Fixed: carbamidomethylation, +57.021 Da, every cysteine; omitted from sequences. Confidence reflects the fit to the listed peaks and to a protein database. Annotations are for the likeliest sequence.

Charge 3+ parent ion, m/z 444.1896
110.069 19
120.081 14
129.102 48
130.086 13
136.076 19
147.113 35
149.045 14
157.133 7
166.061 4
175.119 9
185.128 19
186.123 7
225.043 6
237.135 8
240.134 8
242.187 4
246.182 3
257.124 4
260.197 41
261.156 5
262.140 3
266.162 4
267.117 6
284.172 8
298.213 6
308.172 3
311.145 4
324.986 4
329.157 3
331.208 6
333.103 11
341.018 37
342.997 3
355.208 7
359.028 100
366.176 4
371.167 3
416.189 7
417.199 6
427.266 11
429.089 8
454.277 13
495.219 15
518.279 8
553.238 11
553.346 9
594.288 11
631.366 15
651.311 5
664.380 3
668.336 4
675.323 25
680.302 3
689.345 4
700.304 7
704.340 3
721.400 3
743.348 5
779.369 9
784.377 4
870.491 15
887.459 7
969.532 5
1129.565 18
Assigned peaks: y1 +K at 147.11, y2 +D at 262.14, b3 +RGD at 329.16, b4 +S at 416.19, y1-H2O at 129.10, y1-NH3 at 130.09, b3-H2O at 311.15, Imm-Y at 136.08
What it could be:
- RGDSYEDM(+15.99)VDK (probable)
Modifications: oxidation on M8 | Theoretical neutral mass: 1329.5507 Da | Precursor mass error: -2.8 ppm | Explained intensity: 18% | Bond coverage: 4 of 10 | Neutral mass: 1329.547 Da | Order not shown by the fragments: R1-D3, Y5-V9
Another precursor seems to contribute: VHEEVGQVVAHK (3+), giving b2 at 237.14, y2 at 284.17, y3 at 355.21, b3 at 366.18, y4 at 454.28, b4 at 495.22, y5 at 553.35, b5 at 594.29, b6 at 651.31, b7 at 779.37

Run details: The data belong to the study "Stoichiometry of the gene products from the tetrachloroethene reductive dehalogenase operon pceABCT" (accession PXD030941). Digestion enzyme: trypsin. Spectrometer: Orbitrap Exploris 480.